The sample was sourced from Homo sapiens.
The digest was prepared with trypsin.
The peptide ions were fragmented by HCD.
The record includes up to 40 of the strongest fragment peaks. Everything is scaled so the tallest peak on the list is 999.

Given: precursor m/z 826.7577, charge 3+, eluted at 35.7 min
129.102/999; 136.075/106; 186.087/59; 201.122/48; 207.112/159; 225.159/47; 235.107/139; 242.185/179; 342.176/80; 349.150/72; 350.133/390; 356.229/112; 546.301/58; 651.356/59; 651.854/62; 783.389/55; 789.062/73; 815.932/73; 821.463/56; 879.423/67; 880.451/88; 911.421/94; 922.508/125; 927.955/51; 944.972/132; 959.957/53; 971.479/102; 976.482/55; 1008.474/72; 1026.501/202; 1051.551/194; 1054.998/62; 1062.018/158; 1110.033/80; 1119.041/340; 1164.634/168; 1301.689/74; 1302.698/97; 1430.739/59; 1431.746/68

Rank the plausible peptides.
{"LKNAYEESLEHLETFKRENK": 0.99}

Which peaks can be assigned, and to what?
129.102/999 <y1-H2O>; 136.075/106 <immonium Y>; 186.087/59 <NA internal>; 201.122/48 <SL internal>; 207.112/159 <AY-CO internal>; 225.159/47 <b2-NH3>; 235.107/139 <AY internal>; 242.185/179 <b2>; 342.176/80 <n/a>; 349.150/72 <NAY internal>; 350.133/390 <n/a>; 356.229/112 <b3>; 546.301/58 <y4>; 651.356/59 <y10 2+>; 651.854/62 <y10 2+ M+1>; 783.389/55 <n/a>; 789.062/73 <y19 3+>; 815.932/73 <y13 2+>; 821.463/56 <y6>; 879.423/67 <n/a>; 880.451/88 <y14 2+>; 911.421/94 <n/a>; 922.508/125 <y7>; 927.955/51 <n/a>; 944.972/132 <y15 2+>; 959.957/53 <n/a>; 971.479/102 <n/a>; 976.482/55 <n/a>; 1008.474/72 <n/a>; 1026.501/202 <y16 2+>; 1051.551/194 <y8>; 1054.998/62 <n/a>; 1062.018/158 <y17 2+>; 1110.033/80 <y18-H2O 2+>; 1119.041/340 <y18 2+>; 1164.634/168 <y9>; 1301.689/74 <y10>; 1302.698/97 <y10 M+1>; 1430.739/59 <y11>; 1431.746/68 <y11 M+1>